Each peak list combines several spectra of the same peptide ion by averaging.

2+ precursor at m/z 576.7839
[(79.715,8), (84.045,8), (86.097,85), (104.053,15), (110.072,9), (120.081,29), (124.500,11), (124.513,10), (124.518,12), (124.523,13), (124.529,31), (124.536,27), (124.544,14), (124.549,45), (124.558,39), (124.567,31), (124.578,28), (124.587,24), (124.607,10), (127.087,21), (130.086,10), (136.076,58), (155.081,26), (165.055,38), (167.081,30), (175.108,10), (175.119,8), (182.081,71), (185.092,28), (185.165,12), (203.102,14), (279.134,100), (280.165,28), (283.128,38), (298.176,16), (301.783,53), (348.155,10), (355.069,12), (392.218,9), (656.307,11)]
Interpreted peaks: 182.08: y1 +Y, 283.13: y2 +T, 155.08: b2 +GP, 656.31: b7, 127.09: a2, 84.05: imm E-H2O, 86.10: imm L/I, 104.05: imm M, 136.08: imm Y
Best candidate: GPMGLEALTTY
Posterior probability: 0.90
Alternatives: none in contention
Mods: none | Chemical formula: C51H81N11O17S | Calculated monoisotopic mass: 1151.5533 Da | Bond coverage: 4 of 10 | Protein's organism: Escherichia coli

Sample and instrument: Material from Escherichia coli was analysed. These are HCD spectra.